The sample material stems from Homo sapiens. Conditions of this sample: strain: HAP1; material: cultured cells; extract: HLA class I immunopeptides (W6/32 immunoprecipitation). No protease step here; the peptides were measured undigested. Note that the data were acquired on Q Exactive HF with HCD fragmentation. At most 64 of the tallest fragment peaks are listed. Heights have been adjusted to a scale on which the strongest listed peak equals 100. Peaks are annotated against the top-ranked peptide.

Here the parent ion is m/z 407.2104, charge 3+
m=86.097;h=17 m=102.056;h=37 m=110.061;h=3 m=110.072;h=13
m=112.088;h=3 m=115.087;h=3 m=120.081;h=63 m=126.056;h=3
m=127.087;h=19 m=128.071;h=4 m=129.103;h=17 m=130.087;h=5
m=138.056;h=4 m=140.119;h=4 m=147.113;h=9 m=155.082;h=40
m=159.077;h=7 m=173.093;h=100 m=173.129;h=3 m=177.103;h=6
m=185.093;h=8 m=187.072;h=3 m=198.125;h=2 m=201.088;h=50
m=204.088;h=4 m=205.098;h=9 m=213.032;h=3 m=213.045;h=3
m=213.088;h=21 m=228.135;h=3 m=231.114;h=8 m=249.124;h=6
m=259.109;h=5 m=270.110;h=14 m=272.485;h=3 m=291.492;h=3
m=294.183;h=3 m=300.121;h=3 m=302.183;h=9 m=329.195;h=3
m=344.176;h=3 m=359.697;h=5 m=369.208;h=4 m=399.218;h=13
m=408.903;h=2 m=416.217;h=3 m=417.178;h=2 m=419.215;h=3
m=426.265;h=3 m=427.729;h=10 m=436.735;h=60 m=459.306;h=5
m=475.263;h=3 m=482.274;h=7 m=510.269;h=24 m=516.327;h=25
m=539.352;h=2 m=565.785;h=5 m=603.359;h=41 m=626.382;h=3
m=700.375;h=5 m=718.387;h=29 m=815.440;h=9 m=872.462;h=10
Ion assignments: 147.113 = y1 | 459.306 = y4 | 516.327 = y5 | 603.359 = y6 | 302.183 = y6^2 | 718.387 = y7 | 359.697 = y7^2 | 815.440 = y8 | 872.462 = y9 | 436.735 = y9^2 | 291.492 = y9^3 | 510.269 = y10^2 | 201.088 = b2 | 129.103 = y1-H2O | 130.087 = y1-NH3 | 700.375 = y7-H2O | 399.218 = y8-H2O^2 | 427.729 = y9-H2O^2 | 565.785 = y11-H2O^2 | 173.093 = a2 | 127.087 = int(GP-CO) | 155.082 = int(GP) | 177.103 = int(FG-CO) | 185.093 = int(PD-CO) | 205.098 = int(FG) | 213.088 = int(PD) | 270.110 = int(GPD) | 300.121 = int(PDS) | 417.178 = int(FGPD) | 102.056 = imm E | 112.088 = imm R-NH3 | 120.081 = imm F
Best hit: AEFGPDSGGRVK
How sure: 0.99
PTMs: none | Elemental formula: C52H82N16O18 | Monoisotopic mass: 1218.5993 Da | Precursor mass error: +8.2 ppm | Matched intensity: 83% | Bond coverage: 8 of 11 | Protein's organism: Homo sapiens | Neutral mass: 1218.609 Da | Stretches of unproven order: A1-E2, G9-V11